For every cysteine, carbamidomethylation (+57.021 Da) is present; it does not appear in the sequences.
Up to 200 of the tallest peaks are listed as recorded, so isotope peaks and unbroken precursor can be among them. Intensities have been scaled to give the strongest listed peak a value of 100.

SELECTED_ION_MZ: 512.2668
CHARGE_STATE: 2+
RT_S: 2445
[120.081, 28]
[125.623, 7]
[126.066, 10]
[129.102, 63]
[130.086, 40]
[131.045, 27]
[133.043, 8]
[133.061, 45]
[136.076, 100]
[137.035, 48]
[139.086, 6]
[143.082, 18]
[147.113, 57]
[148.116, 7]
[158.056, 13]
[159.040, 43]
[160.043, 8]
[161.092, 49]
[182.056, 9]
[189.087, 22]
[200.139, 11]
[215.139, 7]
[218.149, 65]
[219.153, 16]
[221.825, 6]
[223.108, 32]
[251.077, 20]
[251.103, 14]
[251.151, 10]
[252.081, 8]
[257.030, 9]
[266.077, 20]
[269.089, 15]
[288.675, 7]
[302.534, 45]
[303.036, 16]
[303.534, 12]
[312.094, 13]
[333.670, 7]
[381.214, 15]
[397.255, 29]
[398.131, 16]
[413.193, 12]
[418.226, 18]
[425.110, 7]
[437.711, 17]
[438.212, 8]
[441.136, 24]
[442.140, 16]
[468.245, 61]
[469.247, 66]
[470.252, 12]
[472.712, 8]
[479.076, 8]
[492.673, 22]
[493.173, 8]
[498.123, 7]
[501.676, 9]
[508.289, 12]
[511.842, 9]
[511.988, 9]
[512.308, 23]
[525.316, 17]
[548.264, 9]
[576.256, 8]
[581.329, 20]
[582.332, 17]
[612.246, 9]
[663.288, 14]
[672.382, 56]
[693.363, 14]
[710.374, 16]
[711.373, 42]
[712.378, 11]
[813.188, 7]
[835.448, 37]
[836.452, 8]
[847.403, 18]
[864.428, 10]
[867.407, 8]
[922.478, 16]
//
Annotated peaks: 147.113 [y1] | 397.255 [y3] | 525.316 [y4] | 672.382 [y5] | 835.448 [y6] | 418.226 [y6^2] | 922.478 [y7] | 189.087 [b2] | 129.102 [y1-H2O] | 130.086 [y1-NH3] | 508.289 [y4-NH3] | 161.092 [a2] | 413.193 [FQH internal] | 576.256 [YFQH internal] | 120.081 [F immonium] | 136.076 [Y immonium] | 148.116 [y1 M+1] | 836.452 [y6 M+1]
What it could be:
1. TSYFQHLK	high
Mods: none
Molecular formula: C48H70N12O13
Theoretical neutral mass: 1022.5185 Da
Precursor mass error: +0.5 ppm
Matched intensity: 34%
Backbone bonds with an ion: 6 of 7
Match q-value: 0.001
Neutral mass: 1022.519 Da
Order not fixed by the main ion series: H6-L7

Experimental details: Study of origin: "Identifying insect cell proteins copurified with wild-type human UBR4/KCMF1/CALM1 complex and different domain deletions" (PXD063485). Sample origin: Trichoplusia ni. Conditions of this sample: strain: High Five cells; material: purified recombinant human UBR4/KCMF1/CALM1 complex with copurified insect proteins; extract: HisTrap affinity and size-exclusion purification. Protease: trypsin. Acquisition details: instrument Orbitrap Exploris 480, fragmentation HCD.